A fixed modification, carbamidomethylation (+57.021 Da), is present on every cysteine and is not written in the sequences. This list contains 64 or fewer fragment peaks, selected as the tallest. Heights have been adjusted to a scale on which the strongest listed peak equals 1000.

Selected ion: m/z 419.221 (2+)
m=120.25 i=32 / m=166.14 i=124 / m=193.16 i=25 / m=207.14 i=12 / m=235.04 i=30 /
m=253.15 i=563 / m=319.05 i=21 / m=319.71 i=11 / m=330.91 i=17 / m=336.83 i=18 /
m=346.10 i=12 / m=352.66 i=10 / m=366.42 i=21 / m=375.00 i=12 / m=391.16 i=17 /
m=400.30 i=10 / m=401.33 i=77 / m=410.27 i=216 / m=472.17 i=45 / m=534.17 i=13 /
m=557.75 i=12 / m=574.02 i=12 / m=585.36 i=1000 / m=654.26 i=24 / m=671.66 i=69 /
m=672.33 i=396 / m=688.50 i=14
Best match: KDDLISF, probability 0.95
Modifications: none
Chemical formula: C38H60N8O13
Calculated mass: 836.4280 Da
Explained intensity: 87%
Backbone bonds with an ion: 3 of 6
From protein: Os02g0697300 protein (tom1, Q6YUH7)
Neutral mass: 836.427 Da
Order not shown by the fragments: K1-L4
Fragment assignments:
166.14: y1
253.15: y2
366.42: y3
472.17: b4
585.36: b5
672.33: b6
235.04: y2-H2O
654.26: b6-H2O
410.27: p-H2O^2+
120.25: Imm-F

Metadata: Species: Oryza sativa. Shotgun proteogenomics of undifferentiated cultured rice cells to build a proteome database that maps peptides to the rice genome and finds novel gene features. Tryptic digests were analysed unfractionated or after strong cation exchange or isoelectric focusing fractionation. Recorded for this sample: material: undifferentiated cultured cells; extract: tryptic digest; fraction: SCX fraction 2. Proteins were cut into peptides with trypsin. Recorded on LTQ Orbitrap. Fragments were measured at unit resolution, so match them within 0.5 m/z.